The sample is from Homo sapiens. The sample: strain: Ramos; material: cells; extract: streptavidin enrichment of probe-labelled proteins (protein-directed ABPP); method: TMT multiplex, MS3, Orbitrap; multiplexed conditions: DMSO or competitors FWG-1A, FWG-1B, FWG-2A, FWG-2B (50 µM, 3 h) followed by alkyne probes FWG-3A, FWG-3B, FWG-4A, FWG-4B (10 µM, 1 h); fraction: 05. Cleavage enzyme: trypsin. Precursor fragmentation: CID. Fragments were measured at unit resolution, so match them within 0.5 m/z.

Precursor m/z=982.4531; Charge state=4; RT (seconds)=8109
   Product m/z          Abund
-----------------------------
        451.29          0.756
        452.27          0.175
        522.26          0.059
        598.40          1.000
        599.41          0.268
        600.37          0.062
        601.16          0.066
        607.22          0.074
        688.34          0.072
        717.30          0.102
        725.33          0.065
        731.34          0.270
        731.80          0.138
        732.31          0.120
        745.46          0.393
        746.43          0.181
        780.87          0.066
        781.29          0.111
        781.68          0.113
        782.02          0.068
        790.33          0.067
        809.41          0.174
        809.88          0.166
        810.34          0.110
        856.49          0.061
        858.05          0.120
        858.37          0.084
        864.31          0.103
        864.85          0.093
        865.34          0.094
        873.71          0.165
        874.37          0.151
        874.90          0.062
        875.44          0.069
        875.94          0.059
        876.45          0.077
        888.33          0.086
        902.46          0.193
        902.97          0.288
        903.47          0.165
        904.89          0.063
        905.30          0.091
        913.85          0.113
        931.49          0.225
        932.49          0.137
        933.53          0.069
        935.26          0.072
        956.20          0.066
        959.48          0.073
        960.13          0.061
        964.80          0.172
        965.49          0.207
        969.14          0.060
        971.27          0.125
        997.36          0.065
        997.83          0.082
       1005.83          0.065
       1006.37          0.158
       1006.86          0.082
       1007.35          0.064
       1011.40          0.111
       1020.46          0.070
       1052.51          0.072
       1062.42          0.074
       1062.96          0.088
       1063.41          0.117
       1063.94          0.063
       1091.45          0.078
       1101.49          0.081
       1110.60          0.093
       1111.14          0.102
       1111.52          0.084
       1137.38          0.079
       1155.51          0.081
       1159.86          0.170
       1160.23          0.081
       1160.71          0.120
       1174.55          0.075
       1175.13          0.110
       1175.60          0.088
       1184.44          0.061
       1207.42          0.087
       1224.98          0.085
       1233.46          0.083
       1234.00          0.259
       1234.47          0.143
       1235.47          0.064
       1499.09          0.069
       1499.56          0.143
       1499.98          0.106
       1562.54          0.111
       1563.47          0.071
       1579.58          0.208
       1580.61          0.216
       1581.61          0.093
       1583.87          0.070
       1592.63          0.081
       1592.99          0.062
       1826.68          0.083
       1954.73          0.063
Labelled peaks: {"y2": 598.40, "y1": 451.29, "y3": 745.46, "y10²⁺": 731.34, "y2 iso1": 599.41, "b24²⁺": 1234.00, "y5": 931.49, "b15 iso1": 1580.61, "b15": 1579.58, "y14²⁺": 902.46, "y3 iso1": 746.43, "y1 iso1": 452.27, "y12²⁺": 809.41, "b19²⁺": 1006.37, "y4 or y13²⁺": 874.37, "b12-NH3": 1234.47, "y5 iso1": 932.49, "b17²⁺": 913.85, "b15-NH3": 1562.54, "y18²⁺": 1101.49, "b22²⁺": 1155.51, "b11": 1137.38, "y19²⁺": 1174.55, "b20²⁺": 1062.42, "b9": 935.26, "b15-NH3 iso1": 1563.47, "y11²⁺": 780.87, "b6-H2O": 601.16, "b12-NH3 iso1": 1235.47, "y4-H2O": 856.49}
Best match: TDADSESDNSDNNTIFVQGLGEGVSTDQVGEFFK[TMTpro] (prob. 90%)
PTMs: a TMTpro tag on K34; Elemental formula: C160[13C]7H253N41[15N]2O66; Matched intensity: 47%; Bonds covered: 14 of 33; Taxon: Homo sapiens; Observed mass: 3925.783 Da